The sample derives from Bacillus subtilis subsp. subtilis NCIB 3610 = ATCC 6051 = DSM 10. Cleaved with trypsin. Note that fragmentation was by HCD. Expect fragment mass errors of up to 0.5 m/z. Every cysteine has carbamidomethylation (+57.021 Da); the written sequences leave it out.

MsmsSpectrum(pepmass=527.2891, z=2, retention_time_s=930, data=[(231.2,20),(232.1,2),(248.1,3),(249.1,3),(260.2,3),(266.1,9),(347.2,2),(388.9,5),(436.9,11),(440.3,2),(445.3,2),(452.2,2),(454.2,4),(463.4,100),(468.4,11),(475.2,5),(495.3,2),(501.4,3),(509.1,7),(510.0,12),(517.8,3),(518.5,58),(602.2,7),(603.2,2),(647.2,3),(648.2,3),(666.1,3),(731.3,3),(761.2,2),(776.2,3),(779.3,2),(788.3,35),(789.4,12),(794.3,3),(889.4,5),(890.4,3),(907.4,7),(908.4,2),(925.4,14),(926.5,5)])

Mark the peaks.
248.1 = b(2)-H2O, 249.1 = b(2)-NH3, 260.2 = y(2), 266.1 = b(2), 347.2 = y(3), 452.2 = b(4), 463.4 = y(9)²⁺, 509.1 = b(5), 518.5 = p-H2O²⁺, 602.2 = y(6), 603.2 = y(6)+i, 731.3 = y(7), 776.2 = b(8)-H2O, 788.3 = y(8), 789.4 = y(8)+i, 794.3 = b(8), 889.4 = b(9)-H2O, 925.4 = y(9), 926.5 = y(9)+i

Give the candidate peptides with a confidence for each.
KHGEGPTSLK
Probability correct: 99%
Not ruled out: none

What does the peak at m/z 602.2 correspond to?
m/z 602.2 = y(6); the last 6 residues (GPTSLK), charge 1+.

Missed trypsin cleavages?
1, on the C-terminal side of K1.